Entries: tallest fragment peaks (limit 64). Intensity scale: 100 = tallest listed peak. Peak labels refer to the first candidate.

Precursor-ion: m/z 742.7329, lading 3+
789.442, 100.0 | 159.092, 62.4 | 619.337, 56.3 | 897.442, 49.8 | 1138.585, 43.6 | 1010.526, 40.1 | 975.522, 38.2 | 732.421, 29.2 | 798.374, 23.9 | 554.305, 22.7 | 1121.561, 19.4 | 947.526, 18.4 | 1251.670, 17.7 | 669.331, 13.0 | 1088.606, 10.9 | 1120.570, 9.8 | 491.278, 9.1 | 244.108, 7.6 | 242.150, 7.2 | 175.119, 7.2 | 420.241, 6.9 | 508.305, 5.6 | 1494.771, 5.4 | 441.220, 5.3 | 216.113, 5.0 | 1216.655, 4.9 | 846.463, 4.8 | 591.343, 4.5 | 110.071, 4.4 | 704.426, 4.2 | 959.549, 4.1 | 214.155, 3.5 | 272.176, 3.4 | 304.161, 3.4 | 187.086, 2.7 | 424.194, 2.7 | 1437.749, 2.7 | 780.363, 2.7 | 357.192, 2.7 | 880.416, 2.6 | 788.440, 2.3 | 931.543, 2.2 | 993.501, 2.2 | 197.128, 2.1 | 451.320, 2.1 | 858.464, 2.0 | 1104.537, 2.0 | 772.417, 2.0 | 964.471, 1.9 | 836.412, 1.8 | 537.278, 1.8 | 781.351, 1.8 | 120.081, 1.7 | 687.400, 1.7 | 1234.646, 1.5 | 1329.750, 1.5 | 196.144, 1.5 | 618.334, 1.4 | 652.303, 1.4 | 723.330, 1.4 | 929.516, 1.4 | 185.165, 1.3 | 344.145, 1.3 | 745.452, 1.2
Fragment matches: 175.119 = y1+ +R; 304.161 = y2+ +E; 441.220 = y3+ +H; 554.305 = y4+ +L; 669.331 = y5+ +D; 798.374 = y6+ +E; 897.442 = y7+ +V; 1010.526 = y8+ +I; 1138.585 = y9+ +Q; 1251.670 = y10+ +I; 1437.749 = y11+ +W; 1494.771 = y12+ +G; 420.241 = b1+ +(tmtpro)-D; 491.278 = b2+ +A; 619.337 = b3+ +Q; 732.421 = b4+ +I; 789.442 = b5+ +G; 975.522 = b6+ +W; 1088.606 = b7+ +I; 1216.655 = b8+ +Q; 1329.750 = b9+ +I; 424.194 = y3-NH3+; 537.278 = y4-NH3+; 652.303 = y5-NH3+; 780.363 = y6-H2O+; 781.351 = y6-NH3+; 880.416 = y7-NH3+; 993.501 = y8-NH3+; 1120.570 = y9-H2O+; 1121.561 = y9-NH3+; 1234.646 = y10-NH3+; 772.417 = b5-NH3+; 591.343 = a3+; 704.426 = a4+; 947.526 = a6+; 214.155 = internal QI-CO; 216.113 = internal GW-CO; 242.150 = internal QI; 244.108 = internal GW; 344.145 = internal VED; 357.192 = internal IGW; 110.071 = imm. H; 159.092 = imm. W
Candidate peptides:
- (tmtpro)-DAQIGWIQIVEDLHER, high
Chemical formula: C93[13C]7H157N25[15N]2O30
Calculated mass: 2225.1765 Da
Share of listed intensity explained: 93%
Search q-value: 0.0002
Order not fixed by the main ion series: none

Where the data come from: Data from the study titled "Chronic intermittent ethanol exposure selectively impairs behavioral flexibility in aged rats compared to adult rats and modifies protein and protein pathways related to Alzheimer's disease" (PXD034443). The sample was obtained from Rattus norvegicus. Recorded for this sample: material: hippocampus; time: young adult (8 weeks old at start); tmt mix: ethanol gavage and water gavage rats; fraction: 22. Digestion was done with trypsin. The peptides were measured on Q Exactive HF.